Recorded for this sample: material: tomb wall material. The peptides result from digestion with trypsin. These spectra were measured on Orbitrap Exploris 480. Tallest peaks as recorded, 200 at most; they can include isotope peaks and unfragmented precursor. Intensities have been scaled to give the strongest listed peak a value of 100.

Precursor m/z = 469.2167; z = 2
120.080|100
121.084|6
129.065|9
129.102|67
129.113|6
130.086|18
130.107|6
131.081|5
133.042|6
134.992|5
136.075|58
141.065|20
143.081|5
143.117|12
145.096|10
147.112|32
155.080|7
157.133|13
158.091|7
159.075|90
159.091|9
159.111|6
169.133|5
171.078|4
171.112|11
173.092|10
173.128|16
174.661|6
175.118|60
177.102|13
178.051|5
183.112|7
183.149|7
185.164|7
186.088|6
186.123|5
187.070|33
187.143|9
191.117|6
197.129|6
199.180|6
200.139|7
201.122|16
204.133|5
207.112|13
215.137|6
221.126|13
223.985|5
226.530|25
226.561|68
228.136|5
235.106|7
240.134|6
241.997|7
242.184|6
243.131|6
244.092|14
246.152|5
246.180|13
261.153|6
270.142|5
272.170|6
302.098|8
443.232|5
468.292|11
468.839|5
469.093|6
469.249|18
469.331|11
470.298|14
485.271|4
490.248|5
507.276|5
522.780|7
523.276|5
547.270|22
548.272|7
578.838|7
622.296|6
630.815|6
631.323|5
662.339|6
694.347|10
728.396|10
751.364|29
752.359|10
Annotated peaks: 147.112 -> y1 +K, 246.180 -> y2 +V, 490.248 -> y4 +DE, 547.270 -> y5 +G, 694.347 -> y6 +F, 751.364 -> y7 +G, 187.070 -> b2 +DA, 244.092 -> b3 +G, 129.102 -> y1-H2O, 130.086 -> y1-NH3, 159.075 -> a2, 302.098 -> int(GDE), 120.080 -> imm. F, 121.084 -> imm. F isotope, 130.107 -> y1-H2O isotope, 548.272 -> y5 isotope
First choice: DAGFGDEVK [0.99]
Modifications: none
Calculated monoisotopic mass: 936.4189 Da
Mass error: -0.0 ppm
Backbone bonds with an ion: 6 of 8
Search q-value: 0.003
Measured neutral mass: 936.419 Da